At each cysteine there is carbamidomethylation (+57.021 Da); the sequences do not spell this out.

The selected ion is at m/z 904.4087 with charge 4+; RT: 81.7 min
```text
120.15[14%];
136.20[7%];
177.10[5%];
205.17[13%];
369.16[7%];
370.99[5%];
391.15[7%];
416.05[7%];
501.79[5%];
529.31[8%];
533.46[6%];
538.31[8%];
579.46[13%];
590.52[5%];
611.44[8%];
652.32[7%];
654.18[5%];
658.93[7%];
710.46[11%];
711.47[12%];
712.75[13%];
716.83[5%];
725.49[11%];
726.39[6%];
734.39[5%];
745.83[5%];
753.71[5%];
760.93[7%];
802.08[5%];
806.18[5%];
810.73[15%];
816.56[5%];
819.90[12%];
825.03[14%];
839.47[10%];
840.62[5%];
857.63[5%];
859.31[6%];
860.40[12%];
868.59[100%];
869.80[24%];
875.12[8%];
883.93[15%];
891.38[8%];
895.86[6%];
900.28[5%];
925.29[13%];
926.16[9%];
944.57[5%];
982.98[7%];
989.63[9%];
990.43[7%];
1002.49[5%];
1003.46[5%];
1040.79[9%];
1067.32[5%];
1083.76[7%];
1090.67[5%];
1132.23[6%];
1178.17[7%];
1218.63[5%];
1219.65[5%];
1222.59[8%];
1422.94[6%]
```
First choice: FGADPYHTGFQLDSTELPTN[Deamidated]GFTDYEGGNLGHR
Confidence in the match: moderate
Annotated peaks:
120.15,Imm-F
136.20,Imm-Y
177.10,a2
205.17,b2
369.16,y3
391.15,b4
501.79,y9^2
579.46,y16^3 or y5-NH3
710.46,y7
725.49,b13^2
839.47,y8
840.62,y8+i
868.59,y16^2
883.93,b16^2
925.29,y17^2
989.63,y18^2
1002.49,y9
1083.76,y20^2
1218.63,y11
1219.65,y11+i

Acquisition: Organism(s): Methylorubrum extorquens PA1. Conditions of this sample: strain: PA1; material: bacterial cells. Proteins were proteolysed with trypsin. The peptide ions were fragmented by HCD; the mass spectrometer was Orbitrap Fusion. Fragment tolerance: 0.5 m/z.